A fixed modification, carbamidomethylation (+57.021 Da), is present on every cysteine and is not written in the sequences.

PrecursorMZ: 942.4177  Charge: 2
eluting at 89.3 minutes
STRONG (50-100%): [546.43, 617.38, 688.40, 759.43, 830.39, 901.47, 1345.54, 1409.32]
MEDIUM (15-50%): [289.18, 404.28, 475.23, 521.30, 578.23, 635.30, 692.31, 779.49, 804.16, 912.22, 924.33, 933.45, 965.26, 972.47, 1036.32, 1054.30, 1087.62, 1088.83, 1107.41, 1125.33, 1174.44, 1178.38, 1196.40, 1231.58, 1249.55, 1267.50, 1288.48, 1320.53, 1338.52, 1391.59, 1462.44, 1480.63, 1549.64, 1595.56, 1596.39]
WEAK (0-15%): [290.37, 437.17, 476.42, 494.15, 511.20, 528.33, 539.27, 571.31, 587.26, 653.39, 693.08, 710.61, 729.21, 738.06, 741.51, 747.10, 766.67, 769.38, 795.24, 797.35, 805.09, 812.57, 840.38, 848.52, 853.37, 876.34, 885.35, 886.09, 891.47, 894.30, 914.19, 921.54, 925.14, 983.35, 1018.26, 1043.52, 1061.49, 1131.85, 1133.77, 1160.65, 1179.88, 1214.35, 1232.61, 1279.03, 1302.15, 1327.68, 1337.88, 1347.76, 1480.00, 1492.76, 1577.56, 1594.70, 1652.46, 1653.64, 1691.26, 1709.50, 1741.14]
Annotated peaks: {"y_3 +GGR": 289.18, "y_4 +D": 404.28, "y_5 +A": 475.23, "y_6 +A": 546.43, "y_7 +A": 617.38, "y_8 +A": 688.40, "y_9 +A": 759.43, "y_10 +A": 830.39, "y_11 +A": 901.47, "y_12 +A": 972.47, "y_13 +D": 1087.62, "y_14 +S": 1174.44, "y_15 +G": 1231.58, "y_16 +G": 1288.48, "y_17 +G": 1345.54, "y_18 +F": 1492.76, "y_18^2": 747.10, "y_19 +G": 1549.64, "y_20^2 +G": 804.16, "y_21^2 +Y": 885.35, "b_6": 539.27, "b_8 +GG": 653.39, "b_10 +GS": 797.35, "b_11 +D": 912.22, "b_12 +A": 983.35, "b_13 +A": 1054.30, "b_14 +A": 1125.33, "b_15 +A": 1196.40, "b_16 +A": 1267.50, "b_17 +A": 1338.52, "b_19 +AA": 1480.63, "b_20 +D": 1595.56, "b_22 +GG": 1709.50, "y_6-18": 528.33, "y_17-18": 1327.68, "y_21-18^2": 876.34, "b_6-18": 521.30, "b_7-18": 578.23, "b_8-18": 635.30, "b_9-18": 692.31, "b_11-18": 894.30, "b_12-18": 965.26, "b_13-18": 1036.32, "b_14-18": 1107.41, "b_15-18": 1178.38, "b_16-18": 1249.55, "b_17-18": 1320.53, "b_18-18": 1391.59, "b_19-18": 1462.44, "b_20-18": 1577.56, "a_6": 511.20, "a_10": 769.38, "parent-18^2": 933.45, "y_5 isotope": 476.42, "y_15 isotope": 1232.61, "b_20 isotope": 1596.39}
Likeliest peptide: GGYGGFGGGSDAAAAAAAADGGR (0.99)
Precursor error: +0.8 ppm
Explained intensity: 86%
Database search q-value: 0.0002
Protein: Major ampullate spidroin 3B variant 1 (MaSp3B1, A0A8X6WL15)
Observed mass: 1882.821 Da

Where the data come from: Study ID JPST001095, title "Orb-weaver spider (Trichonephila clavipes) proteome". Organism: Trichonephila clavipes. Experimental condition: material: dragline silk. Enzymatic digestion was performed using trypsin. Instrument: LTQ Orbitrap. Fragments were measured at unit resolution, so match them within 0.5 m/z.